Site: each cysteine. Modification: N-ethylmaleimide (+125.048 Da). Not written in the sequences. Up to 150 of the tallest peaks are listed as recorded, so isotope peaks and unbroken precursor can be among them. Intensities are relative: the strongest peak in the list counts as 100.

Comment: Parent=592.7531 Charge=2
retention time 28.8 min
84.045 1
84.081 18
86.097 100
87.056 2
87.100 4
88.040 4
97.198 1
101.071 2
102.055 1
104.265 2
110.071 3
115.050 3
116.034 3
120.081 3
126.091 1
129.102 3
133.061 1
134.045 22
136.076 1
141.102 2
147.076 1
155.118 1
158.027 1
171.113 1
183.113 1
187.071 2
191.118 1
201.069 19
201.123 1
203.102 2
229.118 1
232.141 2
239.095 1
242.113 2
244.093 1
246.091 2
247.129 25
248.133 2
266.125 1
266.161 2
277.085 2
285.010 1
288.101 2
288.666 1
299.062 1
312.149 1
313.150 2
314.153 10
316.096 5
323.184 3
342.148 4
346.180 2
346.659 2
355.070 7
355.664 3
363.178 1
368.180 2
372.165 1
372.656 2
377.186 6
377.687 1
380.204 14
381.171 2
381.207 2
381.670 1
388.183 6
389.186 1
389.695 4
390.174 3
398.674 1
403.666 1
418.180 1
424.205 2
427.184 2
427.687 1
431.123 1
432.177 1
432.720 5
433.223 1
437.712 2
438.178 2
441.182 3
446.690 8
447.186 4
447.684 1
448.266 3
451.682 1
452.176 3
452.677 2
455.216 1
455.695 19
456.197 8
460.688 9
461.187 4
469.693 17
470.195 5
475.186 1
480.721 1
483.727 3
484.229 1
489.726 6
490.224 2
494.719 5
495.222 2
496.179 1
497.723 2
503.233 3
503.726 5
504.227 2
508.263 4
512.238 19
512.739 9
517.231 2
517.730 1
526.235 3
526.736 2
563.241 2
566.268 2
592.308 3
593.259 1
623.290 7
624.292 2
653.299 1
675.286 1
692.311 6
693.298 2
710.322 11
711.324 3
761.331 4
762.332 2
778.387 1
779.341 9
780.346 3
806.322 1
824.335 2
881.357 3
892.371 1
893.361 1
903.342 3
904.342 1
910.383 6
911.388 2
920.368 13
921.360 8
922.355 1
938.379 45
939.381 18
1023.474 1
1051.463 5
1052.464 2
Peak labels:
134.045	y1
247.129	y2
475.186	y3
380.204	b2
508.263	b3
623.290	b4
312.149	b4 2+
710.322	b5
355.664	b5 2+
938.379	b6
469.693	b6 2+
1051.463	b7
526.235	b7 2+
116.034	y1-H2O
229.118	y2-H2O
363.178	b2-NH3
692.311	b5-H2O
693.298	b5-NH3
346.659	b5-H2O 2+
920.368	b6-H2O
921.360	b6-NH3
460.688	b6-H2O 2+
517.231	b7-H2O 2+
910.383	a6
1023.474	a7
244.093	int QD
266.125	int HQ
288.101	int SC-CO
314.153	int CL-CO
316.096	int SC
342.148	int CL
431.123	int DSC
84.045	imm(Q-NH3)
86.097	imm(L/I)
88.040	imm(D)
101.071	imm(Q)
110.071	imm(H)
87.100	imm(L/I) iso1
248.133	y2 iso1
381.207	b2 iso1
461.187	b6-H2O 2+ iso1
470.195	b6 2+ iso1
517.730	b7-H2O 2+ iso1
526.736	b7 2+ iso1
624.292	b4 iso1
711.324	b5 iso1
911.388	a6 iso1
939.381	b6 iso1
1052.464	b7 iso1
Ranked matches:
1. K[+114.0429]HQDSCLD	99%
Chemical formula: C47H73N15O19S
Theoretical neutral mass: 1183.4928 Da
Share of listed intensity explained: 57%
Bond coverage: 6 of 7
Measured neutral mass: 1183.492 Da
Termini: one end was not made by the enzyme
Order taken from the database: K1-H2

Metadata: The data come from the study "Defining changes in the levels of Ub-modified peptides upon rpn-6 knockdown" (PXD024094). The sample comes from Caenorhabditis elegans. Proteins were proteolysed with trypsin. The spectra come from Q Exactive HF, and fragmentation was by HCD.